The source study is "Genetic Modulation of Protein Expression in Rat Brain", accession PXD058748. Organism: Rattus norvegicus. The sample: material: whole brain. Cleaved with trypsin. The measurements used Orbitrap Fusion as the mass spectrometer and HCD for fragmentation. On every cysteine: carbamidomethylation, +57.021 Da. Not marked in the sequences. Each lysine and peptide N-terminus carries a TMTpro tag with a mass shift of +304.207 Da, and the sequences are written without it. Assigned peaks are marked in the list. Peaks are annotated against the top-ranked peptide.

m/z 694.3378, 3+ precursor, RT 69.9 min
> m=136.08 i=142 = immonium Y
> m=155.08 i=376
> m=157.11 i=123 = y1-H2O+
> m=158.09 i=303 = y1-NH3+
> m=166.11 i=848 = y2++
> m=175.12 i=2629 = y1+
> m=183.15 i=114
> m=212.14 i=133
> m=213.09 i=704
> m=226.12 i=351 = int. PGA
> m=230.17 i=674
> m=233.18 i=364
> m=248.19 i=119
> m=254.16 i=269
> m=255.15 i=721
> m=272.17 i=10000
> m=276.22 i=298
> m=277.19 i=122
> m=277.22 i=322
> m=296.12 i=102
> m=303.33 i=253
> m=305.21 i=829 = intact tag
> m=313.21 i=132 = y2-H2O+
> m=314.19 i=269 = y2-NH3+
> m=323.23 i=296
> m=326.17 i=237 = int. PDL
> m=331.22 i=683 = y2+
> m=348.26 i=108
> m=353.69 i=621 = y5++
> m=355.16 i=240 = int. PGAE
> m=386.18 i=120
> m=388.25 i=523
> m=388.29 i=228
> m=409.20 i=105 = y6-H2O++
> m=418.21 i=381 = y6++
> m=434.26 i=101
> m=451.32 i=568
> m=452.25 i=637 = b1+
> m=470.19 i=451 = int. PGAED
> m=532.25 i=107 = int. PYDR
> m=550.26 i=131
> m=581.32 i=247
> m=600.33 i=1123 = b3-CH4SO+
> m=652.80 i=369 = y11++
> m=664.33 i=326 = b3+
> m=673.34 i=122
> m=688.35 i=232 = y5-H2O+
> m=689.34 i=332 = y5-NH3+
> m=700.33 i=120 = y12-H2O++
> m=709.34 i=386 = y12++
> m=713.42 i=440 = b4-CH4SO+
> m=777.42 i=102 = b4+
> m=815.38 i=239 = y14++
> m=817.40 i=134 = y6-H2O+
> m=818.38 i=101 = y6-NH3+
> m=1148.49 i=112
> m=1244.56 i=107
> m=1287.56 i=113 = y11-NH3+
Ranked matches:
1. M[+15.9949]PDLPGAEDEPYDRR: 0.99
Elemental formula: C82[13C]7H138N22[15N]2O31S
Calculated mass: 2079.9856 Da
Intensity explained: 43%
Bonds covered: 7 of 14
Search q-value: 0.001
Protein match: Kynurenine--oxoglutarate transaminase 1 (Kyat1, Q08415)
Position in protein: 351-365
Organism: Rattus norvegicus
Precursor neutral mass: 2079.992 Da